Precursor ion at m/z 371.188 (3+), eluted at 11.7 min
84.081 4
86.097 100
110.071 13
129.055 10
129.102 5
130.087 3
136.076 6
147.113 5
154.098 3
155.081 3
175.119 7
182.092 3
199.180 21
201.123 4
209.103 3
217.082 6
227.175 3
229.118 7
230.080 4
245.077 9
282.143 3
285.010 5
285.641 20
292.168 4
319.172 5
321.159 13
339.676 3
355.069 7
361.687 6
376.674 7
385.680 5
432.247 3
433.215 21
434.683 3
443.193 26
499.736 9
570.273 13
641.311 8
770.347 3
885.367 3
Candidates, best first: {"IIDEAHNSGR": 0.99}
Bonds covered: 8 of 9 | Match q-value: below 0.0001 | Protein's organism: Bos taurus | Measured neutral mass: 1110.542 Da | Order not fixed by the main ion series: S8-G9
Peak identities: 175.119 (y1); 319.172 (y3); 433.215 (y4); 570.273 (y5); 285.641 (y5^2+); 641.311 (y6); 321.159 (y6^2+); 770.347 (y7); 385.680 (y7^2+); 443.193 (y8^2+); 499.736 (y9^2+); 227.175 (b2); 376.674 (y7-H2O^2+); 434.683 (y8-NH3^2+); 199.180 (a2); 201.123 (int ID-CO); 209.103 (int AH); 217.082 (int DE-CO); 229.118 (int ID); 245.077 (int DE); 86.097 (imm(L/I)); 110.071 (imm(H))

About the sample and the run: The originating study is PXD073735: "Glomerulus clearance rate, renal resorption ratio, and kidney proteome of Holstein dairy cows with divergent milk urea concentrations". Taxon: Bos taurus. The sample: strain: German Holstein; material: kidney cortex and medulla; medium: total mixed ration, 15% crude protein. The proteins underwent trypsin digestion. What were the spectra measured on? Q Exactive HF.